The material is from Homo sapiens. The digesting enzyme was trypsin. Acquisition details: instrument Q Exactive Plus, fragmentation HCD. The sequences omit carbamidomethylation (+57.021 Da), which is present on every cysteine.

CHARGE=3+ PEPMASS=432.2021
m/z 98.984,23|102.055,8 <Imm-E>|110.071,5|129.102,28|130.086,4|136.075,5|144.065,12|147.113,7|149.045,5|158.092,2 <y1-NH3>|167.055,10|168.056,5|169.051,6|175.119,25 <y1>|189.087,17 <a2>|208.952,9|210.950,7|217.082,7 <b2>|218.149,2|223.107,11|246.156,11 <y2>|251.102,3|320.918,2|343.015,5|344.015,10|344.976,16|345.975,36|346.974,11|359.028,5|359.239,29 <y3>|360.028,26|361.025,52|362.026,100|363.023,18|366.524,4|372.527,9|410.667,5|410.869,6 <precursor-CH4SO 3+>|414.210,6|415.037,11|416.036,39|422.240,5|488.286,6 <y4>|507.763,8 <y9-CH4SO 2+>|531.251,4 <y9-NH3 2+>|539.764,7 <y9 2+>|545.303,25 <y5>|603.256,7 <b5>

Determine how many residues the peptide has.
It has 11 residues.

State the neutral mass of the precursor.
The value is 1293.584 Da, the product of (m/z − 1.00728) and 3.

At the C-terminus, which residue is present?
That is arginine (R).

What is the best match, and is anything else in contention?
DTKEEM[Oxidation]GELAR
Confidence: near certain

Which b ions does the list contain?
b2 and b5.

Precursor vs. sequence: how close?
Compared with the calculated m/z (432.2030), the error amounts to -2.0 ppm.

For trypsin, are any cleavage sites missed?
1, after K3.